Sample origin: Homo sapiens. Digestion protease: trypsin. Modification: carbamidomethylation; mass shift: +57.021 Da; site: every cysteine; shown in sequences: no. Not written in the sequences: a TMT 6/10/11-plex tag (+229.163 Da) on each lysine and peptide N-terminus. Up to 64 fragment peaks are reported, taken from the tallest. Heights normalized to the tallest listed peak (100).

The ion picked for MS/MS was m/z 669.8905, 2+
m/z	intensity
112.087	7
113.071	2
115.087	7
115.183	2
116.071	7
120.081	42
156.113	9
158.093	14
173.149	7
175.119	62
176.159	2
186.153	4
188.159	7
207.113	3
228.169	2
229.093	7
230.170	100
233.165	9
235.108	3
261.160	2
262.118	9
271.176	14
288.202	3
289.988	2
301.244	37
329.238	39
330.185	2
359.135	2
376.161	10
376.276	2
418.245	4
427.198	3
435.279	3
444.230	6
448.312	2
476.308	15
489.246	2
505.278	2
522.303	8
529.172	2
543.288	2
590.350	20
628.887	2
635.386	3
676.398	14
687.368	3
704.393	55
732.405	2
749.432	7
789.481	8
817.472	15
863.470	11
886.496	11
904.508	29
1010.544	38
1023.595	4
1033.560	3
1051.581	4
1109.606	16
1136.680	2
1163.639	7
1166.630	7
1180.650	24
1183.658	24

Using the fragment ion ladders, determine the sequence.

The precursor at m/z 669.8905 with charge 2+ has a neutral mass of 1337.766 Da.

y ions in order from the C-terminus, measured from water plus a proton (19.018):
y1 175.119: +156.101 = R
y2 288.202: +113.083 = L/I
y3 435.279: +147.077 = F
y4 522.303: +87.024 = S
y5 635.386: +113.083 = L/I
y6 749.432: +114.046 = N
y7 863.470: +114.038 = N
y8 1010.544: +147.074 = F
Gap between the last y ion and the whole peptide (MH+): 328.23 = V with the terminal +229.16

The b ions, taken from the N-terminus, build up from a proton (1.007):
b1 329.238: +328.231 = V with the terminal +229.16
b2 476.308: +147.070 = F
b3 590.350: +114.042 = N
b4 704.393: +114.043 = N
b5 817.472: +113.079 = L/I
b6 904.508: +87.036 = S
b7 1051.581: +147.073 = F
Spacing between the final b ion and MH+ minus water: 269.18 = a mass that would fit L/I + R

The assignment is VFNNISFLR, and calculation gives its mass as 1337.766 Da. Telling L from I takes more than these masses.

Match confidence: confident
Annotation: imm. R-NH3 112.09, imm. F 120.08, y1-NH3 158.09, y1 175.12, int. SF-CO 207.11, int. NN 229.09, intact tag 230.17, int. FL-CO 233.17, int. SF 235.11, int. FL 261.16, int. FN 262.12, y2-NH3 271.18, y2 288.20, a1 301.24, b1 329.24, int. FNN 376.16, y3-NH3 418.25, y3 435.28, a2 448.31, b2 476.31, int. FNNI 489.25, y4-NH3 505.28, y4 522.30, b3 590.35, y5 635.39, a4 676.40, b4-NH3 687.37, b4 704.39, y6-NH3 732.41, y6 749.43, a5 789.48, b5 817.47, y7 863.47, b6-H2O 886.50, b6 904.51, y8 1010.54, b7-H2O 1033.56, b7 1051.58